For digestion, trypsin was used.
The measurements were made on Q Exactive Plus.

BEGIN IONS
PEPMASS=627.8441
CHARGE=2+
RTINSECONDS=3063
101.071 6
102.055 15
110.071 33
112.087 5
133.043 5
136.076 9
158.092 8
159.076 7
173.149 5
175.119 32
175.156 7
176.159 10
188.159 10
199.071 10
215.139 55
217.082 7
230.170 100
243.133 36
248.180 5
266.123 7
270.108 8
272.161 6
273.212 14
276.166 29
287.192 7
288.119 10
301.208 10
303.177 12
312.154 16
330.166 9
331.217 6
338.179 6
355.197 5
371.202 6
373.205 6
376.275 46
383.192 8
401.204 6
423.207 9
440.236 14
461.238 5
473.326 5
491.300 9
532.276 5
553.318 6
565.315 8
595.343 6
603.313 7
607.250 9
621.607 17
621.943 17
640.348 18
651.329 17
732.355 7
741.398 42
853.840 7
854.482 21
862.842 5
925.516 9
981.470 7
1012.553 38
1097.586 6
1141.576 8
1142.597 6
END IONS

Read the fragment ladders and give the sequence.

Precursor: m/z 627.8441; charge: 2+; neutral mass: 1253.674 Da.

y ions read from the C-terminal end; the starting point is water plus a proton (19.018):
y1 175.119: +156.101 = R
y2 303.177: +128.058 = Q
y3 440.236: +137.059 = H
y4 553.318: +113.082 = L/I
y5 640.348: +87.030 = S
y6 741.398: +101.050 = T
y7 854.482: +113.084 = L/I
y8 925.516: +71.034 = A
y9 1012.553: +87.037 = S
y10 1141.576: +129.023 = E
Subtracting the last y ion from MH+: 113.10 = L/I

From the N-terminus, the b series, with one proton (1.007) as its origin:
b2 243.133: +242.126 = a gap that could be E + L/I
b3 330.166: +87.033 = S
b4 401.204: +71.038 = A

Matched to IESALTSLHQR, 1253.673 Da calc. The ladders do not distinguish L from I.

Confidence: near certain
Annotation: 101.07 is imm. Q, 102.06 is imm. E, 110.07 is imm. H, 112.09 is imm. R-NH3, 158.09 is y1-NH3+, 159.08 is int SA, 175.12 is y1+, 199.07 is int ES-H2O, 215.14 is a2+, 217.08 is int ES, 243.13 is b2+, 266.12 is int HQ, 270.11 is int ESA-H2O, 272.16 is int SAL, 288.12 is int ESA, 303.18 is y2+, 312.15 is b3-H2O+, 330.17 is b3+, 338.18 is int SLH, 371.20 is y6++, 373.21 is a4+, 383.19 is b4-H2O+, 401.20 is b4+, 423.21 is y3-NH3+, 440.24 is y3+, 532.28 is b10-NH3++, 553.32 is y4+, 640.35 is y5+, 741.40 is y6+, 854.48 is y7+, 925.52 is y8+, 1012.55 is y9+, 1141.58 is y10+